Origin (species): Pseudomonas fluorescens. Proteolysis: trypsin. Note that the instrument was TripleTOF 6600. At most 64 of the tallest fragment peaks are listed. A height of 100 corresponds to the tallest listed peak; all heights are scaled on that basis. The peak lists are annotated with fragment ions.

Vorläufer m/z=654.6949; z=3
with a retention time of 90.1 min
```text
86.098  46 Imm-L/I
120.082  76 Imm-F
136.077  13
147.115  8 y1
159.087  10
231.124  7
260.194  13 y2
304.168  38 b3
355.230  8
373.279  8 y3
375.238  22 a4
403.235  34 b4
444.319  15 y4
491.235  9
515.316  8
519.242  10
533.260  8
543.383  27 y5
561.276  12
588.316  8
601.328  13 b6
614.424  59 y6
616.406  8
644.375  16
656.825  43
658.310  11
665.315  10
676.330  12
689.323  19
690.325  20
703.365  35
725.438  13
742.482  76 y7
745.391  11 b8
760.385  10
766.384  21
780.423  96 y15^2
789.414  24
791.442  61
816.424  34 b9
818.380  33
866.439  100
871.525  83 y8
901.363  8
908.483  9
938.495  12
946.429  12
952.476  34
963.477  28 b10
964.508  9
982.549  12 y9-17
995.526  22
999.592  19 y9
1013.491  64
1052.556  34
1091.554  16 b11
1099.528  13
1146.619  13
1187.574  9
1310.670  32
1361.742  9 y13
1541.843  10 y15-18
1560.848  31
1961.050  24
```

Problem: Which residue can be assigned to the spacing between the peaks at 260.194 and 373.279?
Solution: The difference is 113.085, which corresponds to leucine or isoleucine (L/I), residue mass 113.084.

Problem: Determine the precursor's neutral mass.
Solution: The expression (m/z − 1.00728) × 3 evaluates to 1961.063 Da.

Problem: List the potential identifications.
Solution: VGFVPTSGAFQEQAVAIIK
Chance of being right: 98%
Also possible: none

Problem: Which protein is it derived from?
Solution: Iron-utilization periplasmic protein (fbpA, A0A5E6UC90), residues 167 to 185; it is shared, with other genes numbering 26.